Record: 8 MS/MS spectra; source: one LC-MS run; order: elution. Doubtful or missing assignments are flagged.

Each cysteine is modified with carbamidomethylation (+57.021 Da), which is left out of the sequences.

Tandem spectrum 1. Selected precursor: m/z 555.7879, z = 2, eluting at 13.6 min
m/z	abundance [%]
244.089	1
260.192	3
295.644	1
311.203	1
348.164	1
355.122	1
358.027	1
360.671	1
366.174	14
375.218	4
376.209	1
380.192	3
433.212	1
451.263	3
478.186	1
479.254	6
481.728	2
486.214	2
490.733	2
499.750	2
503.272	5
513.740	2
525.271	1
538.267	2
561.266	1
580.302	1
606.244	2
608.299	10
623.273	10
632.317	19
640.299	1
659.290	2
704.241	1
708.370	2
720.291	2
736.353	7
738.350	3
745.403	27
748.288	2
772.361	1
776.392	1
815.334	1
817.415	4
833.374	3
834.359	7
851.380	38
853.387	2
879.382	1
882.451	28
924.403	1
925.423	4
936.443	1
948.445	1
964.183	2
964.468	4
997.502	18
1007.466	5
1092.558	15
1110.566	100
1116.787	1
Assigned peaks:
m/z 244.089: internal QD
m/z 260.192: y2
m/z 295.644: b5-H2O^2
m/z 348.164: b3-H2O
m/z 366.174: b3
m/z 375.218: y3
m/z 433.212: y7-NH3^2
m/z 451.263: a4
m/z 479.254: b4
m/z 486.214: internal LEQD
m/z 490.733: y8-NH3^2
m/z 503.272: y4
m/z 580.302: a5
m/z 608.299: b5
m/z 632.317: y5
m/z 736.353: b6
m/z 745.403: y6
m/z 833.374: b7-H2O
m/z 834.359: b7-NH3
m/z 851.380: b7
m/z 882.451: y7
m/z 964.468: b8
m/z 997.502: y8
m/z 1110.566: precursor
Best hit: LDHLEQDLK
Estimated probability: 99%
Precursor error: -9.4 ppm; Order taken from the database: none

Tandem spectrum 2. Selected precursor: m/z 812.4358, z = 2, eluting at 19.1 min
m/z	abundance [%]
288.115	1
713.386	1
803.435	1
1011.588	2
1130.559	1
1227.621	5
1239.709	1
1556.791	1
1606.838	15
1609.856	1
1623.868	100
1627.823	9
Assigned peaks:
m/z 803.435: precursor-H2O^2
m/z 1011.588: y9
m/z 1239.709: y11
Best hit: QANAEVAALRPQLDK
Estimated probability: 60%

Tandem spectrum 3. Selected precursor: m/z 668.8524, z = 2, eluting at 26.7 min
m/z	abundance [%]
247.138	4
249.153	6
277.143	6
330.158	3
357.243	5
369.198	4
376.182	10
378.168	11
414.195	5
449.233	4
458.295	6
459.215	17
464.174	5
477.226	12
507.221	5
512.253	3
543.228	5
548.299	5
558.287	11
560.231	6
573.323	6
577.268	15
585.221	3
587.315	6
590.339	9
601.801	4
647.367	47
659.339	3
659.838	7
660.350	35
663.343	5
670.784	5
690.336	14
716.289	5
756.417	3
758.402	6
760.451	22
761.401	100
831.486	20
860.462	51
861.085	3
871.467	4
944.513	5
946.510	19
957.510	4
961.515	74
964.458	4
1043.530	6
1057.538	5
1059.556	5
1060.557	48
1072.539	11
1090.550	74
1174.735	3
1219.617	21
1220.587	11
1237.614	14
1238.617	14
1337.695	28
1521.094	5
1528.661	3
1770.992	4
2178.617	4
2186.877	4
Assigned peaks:
m/z 249.153: a2
m/z 414.195: internal LNDA
m/z 560.231: b5-NH3
m/z 573.323: y6-NH3
m/z 587.315: y12^2
m/z 590.339: y6
m/z 647.367: y7
m/z 660.350: precursor-NH3^2
m/z 690.336: b6
m/z 760.451: y8
m/z 831.486: y9
m/z 946.510: y10
m/z 1043.530: y11-NH3
m/z 1060.557: y11
Best hit: YLNDAIGTASALK
Estimated probability: 90%
Precursor error: -9.9 ppm; Order taken from the database: T8-K13

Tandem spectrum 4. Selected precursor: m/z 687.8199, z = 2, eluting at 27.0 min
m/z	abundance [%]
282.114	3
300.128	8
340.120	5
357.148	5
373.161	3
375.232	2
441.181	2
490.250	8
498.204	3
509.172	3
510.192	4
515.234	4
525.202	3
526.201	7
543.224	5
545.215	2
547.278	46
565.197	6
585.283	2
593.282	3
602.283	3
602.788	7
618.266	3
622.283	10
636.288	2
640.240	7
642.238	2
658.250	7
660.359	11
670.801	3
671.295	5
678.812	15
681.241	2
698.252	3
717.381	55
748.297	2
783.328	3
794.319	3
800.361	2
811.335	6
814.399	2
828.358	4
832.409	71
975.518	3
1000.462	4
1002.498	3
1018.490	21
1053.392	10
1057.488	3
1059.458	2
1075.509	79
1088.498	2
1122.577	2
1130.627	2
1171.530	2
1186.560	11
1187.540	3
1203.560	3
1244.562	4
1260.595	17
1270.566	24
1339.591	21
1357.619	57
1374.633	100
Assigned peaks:
m/z 282.114: b3-H2O
m/z 300.128: b3
m/z 340.120: b4-NH3
m/z 357.148: b4
m/z 375.232: y3
m/z 490.250: y4
m/z 515.234: a5
m/z 526.201: b5-NH3
m/z 543.224: b5
m/z 547.278: y5
m/z 593.282: y11-H2O^2
m/z 602.283: y11^2
m/z 622.283: y12-NH3^2
m/z 640.240: b6-H2O
m/z 658.250: b6
m/z 660.359: y6
m/z 678.812: precursor-H2O^2
m/z 698.252: b7-NH3
m/z 717.381: y7
m/z 800.361: a8
m/z 811.335: b8-NH3
m/z 814.399: y8-H2O
m/z 828.358: b8
m/z 832.409: y8
m/z 1000.462: y9-H2O
m/z 1018.490: y9
m/z 1057.488: y10-H2O
m/z 1075.509: y10
m/z 1203.560: y11
m/z 1260.595: y12
m/z 1374.633: precursor
Best hit: NGQGWDGLGDSIR
Estimated probability: 99%
Precursor error: -5.2 ppm; Order taken from the database: S11-R13

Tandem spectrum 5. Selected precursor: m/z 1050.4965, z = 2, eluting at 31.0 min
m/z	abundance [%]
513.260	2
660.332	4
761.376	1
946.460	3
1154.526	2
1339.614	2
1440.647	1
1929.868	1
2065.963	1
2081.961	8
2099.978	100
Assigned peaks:
m/z 513.260: b5
m/z 660.332: b6
m/z 761.376: b7
m/z 946.460: b9
m/z 1154.526: y11
m/z 1339.614: y13
m/z 1440.647: y14
m/z 1929.868: y18
m/z 2099.978: precursor
Best hit: GLDQVFTGQSGSDANELAYK
Estimated probability: 90%
Precursor error: -1.1 ppm; Order taken from the database: G1-L2, D3-V5, G8-Q9, S10-K20

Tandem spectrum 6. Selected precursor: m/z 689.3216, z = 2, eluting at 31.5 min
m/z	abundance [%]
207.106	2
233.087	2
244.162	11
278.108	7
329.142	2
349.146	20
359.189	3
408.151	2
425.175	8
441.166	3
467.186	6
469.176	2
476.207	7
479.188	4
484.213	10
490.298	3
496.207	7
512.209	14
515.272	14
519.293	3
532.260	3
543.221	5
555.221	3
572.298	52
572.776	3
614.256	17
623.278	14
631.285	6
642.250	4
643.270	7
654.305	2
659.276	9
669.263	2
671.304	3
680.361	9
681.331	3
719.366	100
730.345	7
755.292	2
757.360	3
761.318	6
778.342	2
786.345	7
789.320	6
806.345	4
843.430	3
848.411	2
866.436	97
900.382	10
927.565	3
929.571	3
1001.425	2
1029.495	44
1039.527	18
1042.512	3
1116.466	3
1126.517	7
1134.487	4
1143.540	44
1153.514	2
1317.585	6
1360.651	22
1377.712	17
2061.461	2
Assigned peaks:
m/z 244.162: y2
m/z 329.142: internal GGVD
m/z 349.146: b3
m/z 359.189: y3
m/z 425.175: internal NYF
m/z 484.213: a4
m/z 512.209: b4
m/z 515.272: y5
m/z 572.298: y6
m/z 631.285: a5
m/z 642.250: b5-NH3
m/z 659.276: b5
m/z 719.366: y7
m/z 789.320: b6-NH3
m/z 806.345: b6
m/z 866.436: y8
m/z 1029.495: y9
m/z 1116.466: b10-H2O
m/z 1126.517: y10-NH3
m/z 1134.487: b10
m/z 1143.540: y10
Best hit: AYNYFFGGVDPK
Estimated probability: 99%
Precursor error: -8.3 ppm; Order taken from the database: A1-Y2, G8-V9, P11-K12

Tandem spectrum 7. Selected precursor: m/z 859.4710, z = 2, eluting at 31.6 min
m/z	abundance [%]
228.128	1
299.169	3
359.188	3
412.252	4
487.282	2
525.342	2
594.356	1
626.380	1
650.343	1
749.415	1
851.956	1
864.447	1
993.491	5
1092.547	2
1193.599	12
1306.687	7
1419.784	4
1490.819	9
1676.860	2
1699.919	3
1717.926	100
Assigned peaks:
m/z 299.169: b3
m/z 359.188: y3
m/z 412.252: b4
m/z 487.282: y4
m/z 525.342: b5
m/z 626.380: b6
m/z 650.343: y5
m/z 749.415: y6
m/z 864.447: y7
m/z 993.491: y8
m/z 1092.547: y9
m/z 1193.599: y10
m/z 1306.687: y11
m/z 1419.784: y12
m/z 1490.819: y13
m/z 1717.926: precursor
Best hit: NLAIITVEDVYKPDK
Estimated probability: 99%
Precursor error: -1.4 ppm; Order taken from the database: N1-L2, P13-K15

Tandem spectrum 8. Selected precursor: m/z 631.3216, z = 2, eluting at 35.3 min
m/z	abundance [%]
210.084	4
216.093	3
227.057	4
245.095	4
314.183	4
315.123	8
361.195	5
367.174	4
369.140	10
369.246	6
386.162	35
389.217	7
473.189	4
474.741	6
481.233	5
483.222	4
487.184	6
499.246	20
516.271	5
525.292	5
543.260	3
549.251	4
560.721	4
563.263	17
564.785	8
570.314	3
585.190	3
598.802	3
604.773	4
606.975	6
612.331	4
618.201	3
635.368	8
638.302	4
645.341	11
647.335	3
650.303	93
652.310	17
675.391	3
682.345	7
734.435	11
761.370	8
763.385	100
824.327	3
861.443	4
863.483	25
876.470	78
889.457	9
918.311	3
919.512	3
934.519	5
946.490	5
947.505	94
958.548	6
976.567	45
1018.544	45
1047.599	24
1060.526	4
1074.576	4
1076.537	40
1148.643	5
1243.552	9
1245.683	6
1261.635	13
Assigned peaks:
m/z 216.093: a2
m/z 315.123: b3
m/z 361.195: y2
m/z 369.140: b4-NH3
m/z 369.246: internal AALI
m/z 386.162: b4
m/z 481.233: b5-H2O
m/z 499.246: b5
m/z 612.331: b6
m/z 650.303: y5
m/z 763.385: y6
m/z 876.470: y7
m/z 947.505: y8
m/z 1018.544: y9
Best hit: DQAALISMAWR
Estimated probability: 99%
Precursor error: +0.1 ppm; Order taken from the database: D1-Q2, S7-A9, W10-R11
Probably co-isolated: NTALEVIEFVK (2+), giving y5 635.368, y6 734.435, y7 863.483, y8 976.567, y9 1047.599, y10 1148.643

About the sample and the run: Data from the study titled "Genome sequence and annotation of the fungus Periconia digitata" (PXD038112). The biological material was derived from Periconia digitata. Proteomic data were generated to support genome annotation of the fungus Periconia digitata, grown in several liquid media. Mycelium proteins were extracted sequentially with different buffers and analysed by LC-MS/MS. Recorded for this sample: strain: Y3 (CNCM I-4278); material: mycelium. The proteins were cleaved with trypsin. The mass spectrometer used for acquisition was timsTOF Pro.